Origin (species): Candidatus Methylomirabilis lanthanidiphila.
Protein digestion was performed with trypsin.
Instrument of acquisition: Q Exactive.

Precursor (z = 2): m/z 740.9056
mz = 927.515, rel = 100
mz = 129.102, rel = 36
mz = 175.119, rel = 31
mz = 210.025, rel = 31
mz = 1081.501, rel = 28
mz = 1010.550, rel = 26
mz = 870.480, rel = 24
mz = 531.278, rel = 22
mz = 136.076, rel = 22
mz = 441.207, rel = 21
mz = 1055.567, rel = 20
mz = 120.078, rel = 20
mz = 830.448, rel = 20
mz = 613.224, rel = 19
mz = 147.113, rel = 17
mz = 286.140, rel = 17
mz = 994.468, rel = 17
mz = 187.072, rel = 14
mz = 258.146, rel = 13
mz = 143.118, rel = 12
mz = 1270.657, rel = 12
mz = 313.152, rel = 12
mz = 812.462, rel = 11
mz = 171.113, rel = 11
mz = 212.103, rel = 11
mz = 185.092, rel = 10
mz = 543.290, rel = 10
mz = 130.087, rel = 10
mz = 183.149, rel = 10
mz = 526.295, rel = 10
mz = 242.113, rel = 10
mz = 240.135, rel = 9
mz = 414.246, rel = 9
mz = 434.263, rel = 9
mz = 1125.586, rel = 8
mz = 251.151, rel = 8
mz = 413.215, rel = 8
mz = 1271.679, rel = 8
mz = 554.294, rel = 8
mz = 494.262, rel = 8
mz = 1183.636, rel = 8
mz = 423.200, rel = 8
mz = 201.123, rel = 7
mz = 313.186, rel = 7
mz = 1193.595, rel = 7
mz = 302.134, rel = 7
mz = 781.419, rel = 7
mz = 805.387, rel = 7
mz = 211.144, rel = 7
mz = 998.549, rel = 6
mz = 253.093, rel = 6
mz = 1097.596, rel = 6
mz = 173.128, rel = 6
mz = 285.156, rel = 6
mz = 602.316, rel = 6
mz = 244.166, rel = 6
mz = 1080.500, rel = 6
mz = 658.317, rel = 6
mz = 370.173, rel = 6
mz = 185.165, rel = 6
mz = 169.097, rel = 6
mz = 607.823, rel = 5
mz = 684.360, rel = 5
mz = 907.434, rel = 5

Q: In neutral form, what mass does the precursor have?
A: 1479.797 Da, the result of (m/z minus 1.00728) times 2.

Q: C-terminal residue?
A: K (lysine).

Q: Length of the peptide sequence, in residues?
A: Residue count: 16.

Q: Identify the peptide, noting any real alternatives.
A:
#1 IPSGAGAPPAIDSSLK: 0.99

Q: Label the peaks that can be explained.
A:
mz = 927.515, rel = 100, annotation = y9
mz = 129.102, rel = 36, annotation = y1-H2O
mz = 175.119, rel = 31, annotation = unknown
mz = 210.025, rel = 31, annotation = unknown
mz = 1081.501, rel = 28, annotation = unknown
mz = 1010.550, rel = 26, annotation = unknown
mz = 870.480, rel = 24, annotation = unknown
mz = 531.278, rel = 22, annotation = y5-H2O
mz = 136.076, rel = 22, annotation = unknown
mz = 441.207, rel = 21, annotation = PSGAGA internal
mz = 1055.567, rel = 20, annotation = y11
mz = 120.078, rel = 20, annotation = unknown
mz = 830.448, rel = 20, annotation = unknown
mz = 613.224, rel = 19, annotation = unknown
mz = 147.113, rel = 17, annotation = y1
mz = 286.140, rel = 17, annotation = unknown
mz = 994.468, rel = 17, annotation = unknown
mz = 187.072, rel = 14, annotation = unknown
mz = 258.146, rel = 13, annotation = unknown
mz = 143.118, rel = 12, annotation = unknown
mz = 1270.657, rel = 12, annotation = y14
mz = 313.152, rel = 12, annotation = PSGA internal
mz = 812.462, rel = 11, annotation = y8-H2O
mz = 171.113, rel = 11, annotation = unknown
mz = 212.103, rel = 11, annotation = unknown
mz = 185.092, rel = 10, annotation = unknown
mz = 543.290, rel = 10, annotation = unknown
mz = 130.087, rel = 10, annotation = y1-NH3
mz = 183.149, rel = 10, annotation = a2
mz = 526.295, rel = 10, annotation = a7
mz = 242.113, rel = 10, annotation = PSG internal
mz = 240.135, rel = 9, annotation = unknown
mz = 414.246, rel = 9, annotation = unknown
mz = 434.263, rel = 9, annotation = y4
mz = 1125.586, rel = 8, annotation = unknown
mz = 251.151, rel = 8, annotation = unknown
mz = 413.215, rel = 8, annotation = unknown
mz = 1271.679, rel = 8, annotation = unknown
mz = 554.294, rel = 8, annotation = b7
mz = 494.262, rel = 8, annotation = PPAID internal
mz = 1183.636, rel = 8, annotation = y13
mz = 423.200, rel = 8, annotation = unknown
mz = 201.123, rel = 7, annotation = unknown
mz = 313.186, rel = 7, annotation = unknown
mz = 1193.595, rel = 7, annotation = unknown
mz = 302.134, rel = 7, annotation = unknown
mz = 781.419, rel = 7, annotation = unknown
mz = 805.387, rel = 7, annotation = unknown
mz = 211.144, rel = 7, annotation = b2
mz = 998.549, rel = 6, annotation = y10
mz = 253.093, rel = 6, annotation = unknown
mz = 1097.596, rel = 6, annotation = unknown
mz = 173.128, rel = 6, annotation = unknown
mz = 285.156, rel = 6, annotation = unknown
mz = 602.316, rel = 6, annotation = unknown
mz = 244.166, rel = 6, annotation = unknown
mz = 1080.500, rel = 6, annotation = unknown
mz = 658.317, rel = 6, annotation = unknown
mz = 370.173, rel = 6, annotation = PSGAG internal
mz = 185.165, rel = 6, annotation = unknown
mz = 169.097, rel = 6, annotation = unknown
mz = 607.823, rel = 5, annotation = unknown
mz = 684.360, rel = 5, annotation = y15++
mz = 907.434, rel = 5, annotation = unknown